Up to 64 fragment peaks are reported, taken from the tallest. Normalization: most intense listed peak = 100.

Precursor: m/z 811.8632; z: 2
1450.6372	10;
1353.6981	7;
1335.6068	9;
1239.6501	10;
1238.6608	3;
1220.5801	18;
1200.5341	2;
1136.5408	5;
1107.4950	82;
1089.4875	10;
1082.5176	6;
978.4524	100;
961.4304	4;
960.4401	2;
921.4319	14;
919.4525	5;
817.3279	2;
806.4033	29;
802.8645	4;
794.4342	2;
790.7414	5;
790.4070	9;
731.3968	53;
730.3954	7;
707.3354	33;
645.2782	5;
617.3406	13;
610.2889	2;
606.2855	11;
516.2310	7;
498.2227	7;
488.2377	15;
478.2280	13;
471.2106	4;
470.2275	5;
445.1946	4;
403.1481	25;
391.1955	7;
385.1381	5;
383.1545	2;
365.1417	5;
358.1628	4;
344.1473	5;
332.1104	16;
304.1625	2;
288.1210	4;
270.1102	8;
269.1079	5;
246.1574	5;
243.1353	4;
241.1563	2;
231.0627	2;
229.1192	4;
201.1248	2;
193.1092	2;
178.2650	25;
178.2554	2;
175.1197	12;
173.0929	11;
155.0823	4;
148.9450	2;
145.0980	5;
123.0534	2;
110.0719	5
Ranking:
  ATDDLEGDVTQSSER - 0.99
Mods: none | Formula: C63H103N19O31 | Theoretical neutral mass: 1621.7067 Da | Bonds covered: 13 of 14 | Species: Rhizobium etli | Precursor neutral mass: 1621.712 Da
Peaks accounted for: y9+ = 978.4524; y10+ = 1107.4950; y6+ = 707.3354; y7+ = 806.4033; b4+ = 403.1481; y11+ = 1220.5801; internal TDD = 332.1104; a5+ = 488.2377; y8+ = 921.4319; y4+ = 478.2280; y1+ = 175.1197; b2+ = 173.0929; y5+ = 606.2855; y10-H2O+ = 1089.4875; y13+ = 1450.6372; y12+ = 1335.6068; b3-H2O+ = 270.1102; b5-H2O+ = 498.2227; b5+ = 516.2310; y3+ = 391.1955; a2+ = 145.0980; internal DDL = 344.1473; b6+ = 645.2782; b4-H2O+ = 385.1381; y9-NH3+ = 961.4304; b3+ = 288.1210; internal TDDL = 445.1946; internal DL = 229.1192; precursor-H2O++ = 802.8645; internal LE = 243.1353; b2-H2O+ = 155.0823; internal DLE = 358.1628; internal DD = 231.0627; b8+ = 817.3279; y9-H2O+ = 960.4401; y2+ = 304.1625; internal VT = 201.1248

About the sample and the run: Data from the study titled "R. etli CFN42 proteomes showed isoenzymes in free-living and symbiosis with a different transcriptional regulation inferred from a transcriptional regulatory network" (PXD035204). Organism: Rhizobium etli CFN 42. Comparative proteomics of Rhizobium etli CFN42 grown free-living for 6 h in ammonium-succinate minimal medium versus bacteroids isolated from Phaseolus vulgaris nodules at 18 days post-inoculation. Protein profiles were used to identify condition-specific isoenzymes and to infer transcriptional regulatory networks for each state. Experimental condition: strain: CFN42; material: bacteroids from root nodules; setting: symbiosis with Phaseolus vulgaris; time: 18 days post-inoculation. The protease used was trypsin. Fragmentation: HCD; instrument: LTQ.